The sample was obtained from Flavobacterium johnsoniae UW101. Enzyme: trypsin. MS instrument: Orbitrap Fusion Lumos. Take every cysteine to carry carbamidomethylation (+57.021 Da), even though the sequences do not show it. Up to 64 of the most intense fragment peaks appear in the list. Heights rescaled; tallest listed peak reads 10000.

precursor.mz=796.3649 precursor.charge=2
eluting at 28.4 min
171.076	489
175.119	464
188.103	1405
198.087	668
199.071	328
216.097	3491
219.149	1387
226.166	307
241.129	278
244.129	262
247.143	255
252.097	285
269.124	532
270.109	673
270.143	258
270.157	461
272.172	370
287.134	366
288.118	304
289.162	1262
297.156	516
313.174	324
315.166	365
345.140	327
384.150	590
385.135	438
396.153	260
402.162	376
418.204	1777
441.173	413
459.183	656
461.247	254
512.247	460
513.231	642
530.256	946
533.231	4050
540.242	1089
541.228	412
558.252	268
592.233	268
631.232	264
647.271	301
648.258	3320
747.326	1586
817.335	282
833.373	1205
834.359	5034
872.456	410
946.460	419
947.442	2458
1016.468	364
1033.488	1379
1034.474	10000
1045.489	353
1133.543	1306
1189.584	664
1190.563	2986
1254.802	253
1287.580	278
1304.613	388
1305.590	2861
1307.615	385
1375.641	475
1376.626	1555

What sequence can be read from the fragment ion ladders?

The precursor sits at m/z 796.3649 with charge 2+, so the neutral mass is 1590.715 Da.

y ladder, read from the C-terminal end, beginning with water plus a proton (19.018):
y1 175.119: +156.101 = R
y2 289.162: +114.043 = N
y3 418.204: +129.042 = E
y4 533.231: +115.027 = D
y5 648.258: +115.027 = maybe D
y6 747.326: +99.068 = V
y7 834.359: +87.033 = S
y8 947.442: +113.083 = L/I
y9 1034.474: +87.032 = S
y10 1133.543: +99.069 = V
y11 1190.563: +57.020 = G
y12 1305.590: +115.027 = D
y13 1376.626: +71.036 = A
From the last y ion up to MH+: 215.10 = a gap, perhaps N + T, or Q + S

We read the b series from the N-terminus, starting from a proton (1.007):
b2 216.097: +215.090 = a gap, perhaps N + T, or Q + S
b3 287.134: +71.037 = A
b4 402.162: +115.028 = D
b5 459.183: +57.021 = G
b6 558.252: +99.069 = V

Combined: <215.090>ADGVSLSV<115.027>DENR. These steps give only the mass of each gap. Read L as L or I.

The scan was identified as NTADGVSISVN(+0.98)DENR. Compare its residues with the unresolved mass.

The gap of 215.090 is NT, calculated 215.091.
The gap of 115.027 is N(+0.98), calculated 115.027.
The whole peptide comes to 1590.712 Da, against 1590.715 measured.

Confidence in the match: 99%
Peak assignments: y1 175.12, a2 188.10, b2-H2O 198.09, b2-NH3 199.07, b2 216.10, internal GVS 244.13, b3-H2O 269.12, b3-NH3 270.11, b3 287.13, internal TAD 288.12, y2 289.16, internal TADG 345.14, b4-H2O 384.15, b4-NH3 385.14, b4 402.16, y3 418.20, b5-H2O 441.17, b5 459.18, a6 530.26, y4 533.23, b6-H2O 540.24, b6-NH3 541.23, b6 558.25, y5-NH3 631.23, y5 648.26, y6 747.33, y7-NH3 817.34, y7 834.36, y8 947.44, y9-H2O 1016.47, y9 1034.47, y10 1133.54, y11 1190.56, y12-H2O 1287.58, y12 1305.59, y13 1376.63